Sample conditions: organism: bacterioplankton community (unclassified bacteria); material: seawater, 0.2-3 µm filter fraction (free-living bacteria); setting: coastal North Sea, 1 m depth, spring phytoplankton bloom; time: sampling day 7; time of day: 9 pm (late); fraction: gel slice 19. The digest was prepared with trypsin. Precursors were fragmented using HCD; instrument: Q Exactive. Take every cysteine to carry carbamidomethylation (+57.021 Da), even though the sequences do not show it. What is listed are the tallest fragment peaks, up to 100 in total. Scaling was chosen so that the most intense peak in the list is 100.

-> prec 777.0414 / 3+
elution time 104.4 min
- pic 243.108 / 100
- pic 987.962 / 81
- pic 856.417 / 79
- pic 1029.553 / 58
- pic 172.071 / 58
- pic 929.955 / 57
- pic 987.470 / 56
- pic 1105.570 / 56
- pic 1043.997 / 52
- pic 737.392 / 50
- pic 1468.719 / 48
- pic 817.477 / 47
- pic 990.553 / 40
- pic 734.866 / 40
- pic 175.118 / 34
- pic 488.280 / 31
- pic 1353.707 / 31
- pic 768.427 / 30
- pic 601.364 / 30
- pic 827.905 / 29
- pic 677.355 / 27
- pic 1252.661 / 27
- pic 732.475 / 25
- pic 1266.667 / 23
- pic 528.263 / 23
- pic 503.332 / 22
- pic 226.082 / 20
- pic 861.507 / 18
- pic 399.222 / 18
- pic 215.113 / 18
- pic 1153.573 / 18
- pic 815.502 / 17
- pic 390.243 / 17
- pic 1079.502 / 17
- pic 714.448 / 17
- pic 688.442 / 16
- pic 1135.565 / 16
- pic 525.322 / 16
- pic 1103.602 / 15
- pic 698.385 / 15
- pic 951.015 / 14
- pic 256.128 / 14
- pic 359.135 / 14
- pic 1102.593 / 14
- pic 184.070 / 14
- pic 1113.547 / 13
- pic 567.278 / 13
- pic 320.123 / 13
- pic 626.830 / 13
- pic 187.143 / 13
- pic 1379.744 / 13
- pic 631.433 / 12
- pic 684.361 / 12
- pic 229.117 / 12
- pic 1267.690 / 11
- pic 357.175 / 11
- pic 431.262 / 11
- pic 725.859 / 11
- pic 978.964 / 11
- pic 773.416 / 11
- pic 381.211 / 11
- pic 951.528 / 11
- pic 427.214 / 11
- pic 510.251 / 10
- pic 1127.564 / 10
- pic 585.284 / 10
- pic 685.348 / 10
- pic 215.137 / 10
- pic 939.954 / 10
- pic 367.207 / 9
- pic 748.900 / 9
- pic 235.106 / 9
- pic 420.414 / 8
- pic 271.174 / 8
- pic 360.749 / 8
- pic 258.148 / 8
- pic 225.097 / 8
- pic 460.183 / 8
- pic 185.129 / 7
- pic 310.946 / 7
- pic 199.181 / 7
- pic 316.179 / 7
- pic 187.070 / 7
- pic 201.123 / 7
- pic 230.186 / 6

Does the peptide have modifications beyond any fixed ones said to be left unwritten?
Modifications to report: none.

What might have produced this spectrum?
  NGALDFGWDTFDEETKLSKR	almost certain, 99%

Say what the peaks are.
b2+: 172.07
y1+: 175.12
int(AL): 185.13
int(LS): 201.12
a3+: 215.11
b3-H2O+: 225.10
b3-NH3+: 226.08
int(LD): 229.12
b3+: 243.11
int(DFG): 320.12
int(GALD): 357.18
int(GWD): 359.14
y3+: 390.24
y7++: 431.26
int(GWDT): 460.18
y4+: 503.33
y10++: 626.83
y5+: 631.43
y11++: 677.36
y6-H2O+: 714.45
y12-H2O++: 725.86
y6+: 732.48
y12++: 734.87
y13++: 827.91
y14++: 856.42
y7+: 861.51
y15++: 929.96
y16-NH3++: 978.96
y16++: 987.47
y8+: 990.55
y17++: 1044.00
y9+: 1105.57
y10+: 1252.66
y11+: 1353.71
y12+: 1468.72

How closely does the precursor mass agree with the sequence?
+0.1 ppm, based on a calculated m/z of 777.0414.

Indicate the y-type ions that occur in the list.
y1, y3, y4, y5, y6, y7, y8, y9, y10, y11, y12, y13, y14, y15, y16 and y17.

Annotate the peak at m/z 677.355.
It is y11++ at m/z 677.355: the last 11 residues (TFDEETKLSKR), charge 2+.

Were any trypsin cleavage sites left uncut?
Missed cleavages: 2; C-terminal to K16 and K19.